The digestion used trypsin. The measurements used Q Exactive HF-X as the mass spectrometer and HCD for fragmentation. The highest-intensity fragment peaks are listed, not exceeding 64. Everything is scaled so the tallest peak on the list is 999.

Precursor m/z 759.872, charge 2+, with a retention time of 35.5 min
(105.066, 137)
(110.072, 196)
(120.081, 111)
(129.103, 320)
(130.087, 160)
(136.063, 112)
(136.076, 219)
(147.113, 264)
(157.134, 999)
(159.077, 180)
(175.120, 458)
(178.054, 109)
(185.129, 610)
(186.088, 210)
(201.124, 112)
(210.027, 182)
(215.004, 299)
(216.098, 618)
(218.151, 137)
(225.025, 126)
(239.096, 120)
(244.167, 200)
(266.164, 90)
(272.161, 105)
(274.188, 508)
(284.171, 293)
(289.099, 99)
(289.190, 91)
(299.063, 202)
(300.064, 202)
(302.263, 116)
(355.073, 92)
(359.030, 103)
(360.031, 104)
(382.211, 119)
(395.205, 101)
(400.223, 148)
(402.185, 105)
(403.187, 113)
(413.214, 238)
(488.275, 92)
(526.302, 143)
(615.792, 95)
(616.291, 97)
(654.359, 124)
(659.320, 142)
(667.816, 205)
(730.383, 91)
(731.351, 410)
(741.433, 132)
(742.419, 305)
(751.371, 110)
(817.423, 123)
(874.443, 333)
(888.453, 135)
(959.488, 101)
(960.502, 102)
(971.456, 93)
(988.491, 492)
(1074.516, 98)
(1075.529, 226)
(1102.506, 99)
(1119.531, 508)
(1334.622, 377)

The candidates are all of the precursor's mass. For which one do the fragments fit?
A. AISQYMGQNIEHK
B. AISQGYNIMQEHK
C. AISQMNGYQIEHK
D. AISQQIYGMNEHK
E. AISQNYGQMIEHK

Answer: C
Ion matches (b and y): 10 for A, 9 for B, 14 for C, 9 for D and 10 for E.

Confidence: confident, 99%
Peak labels: 157.13 -> a2, 216.10 -> internal SQ, 185.13 -> b2, 1119.53 -> y9, 988.49 -> y8, 1334.62 -> y11, 874.44 -> y7, 129.10 -> y1-H2O, 284.17 -> y2, 147.11 -> y1, 413.21 -> y3, 136.08 -> imm(Y), 667.82 -> y11(2+), 244.17 -> a3, 110.07 -> imm(H), 130.09 -> y1-NH3, 400.22 -> b4, 526.30 -> y4, 654.36 -> y5, 817.42 -> y6, 382.21 -> b4-H2O, 201.12 -> internal IS, 751.37 -> prec-NH3(2+), 272.16 -> b3, 395.21 -> y3-H2O, 1102.51 -> y9-NH3, 616.29 -> y10-NH3(2+) 13C, 615.79 -> y10-NH3(2+), 971.46 -> y8-NH3, 266.16 -> y2-H2O